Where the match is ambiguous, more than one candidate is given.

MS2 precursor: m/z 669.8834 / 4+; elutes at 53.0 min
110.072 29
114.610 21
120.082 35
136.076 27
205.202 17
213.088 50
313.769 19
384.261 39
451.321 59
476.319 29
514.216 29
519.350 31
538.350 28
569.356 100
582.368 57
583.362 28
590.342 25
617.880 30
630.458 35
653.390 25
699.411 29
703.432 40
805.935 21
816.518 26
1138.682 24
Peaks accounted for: y1 451.32, y2 582.37, y3 653.39, b3 630.46, b4++ 384.26, b6++ 476.32, b8++ 569.36, b9++ 617.88, b10++ 699.41, int. DP 213.09, int. PDVSD 514.22, immonium H 110.07, immonium Y 136.08
Ranking:
#1 (+304.21)-VLLHLAADPYPDVSDLAMK(+304.21) | almost certain
Calculated monoisotopic mass: 2675.4854 Da
Intensity explained: 63%
Taxon: Mus musculus
Measured neutral mass: 2675.504 Da

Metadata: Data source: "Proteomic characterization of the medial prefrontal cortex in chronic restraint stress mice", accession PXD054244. The sample was prepared from Mus musculus. Conditions of this sample: material: medial prefrontal cortex. Cleaved with trypsin. What were the spectra measured on? Orbitrap Fusion Lumos.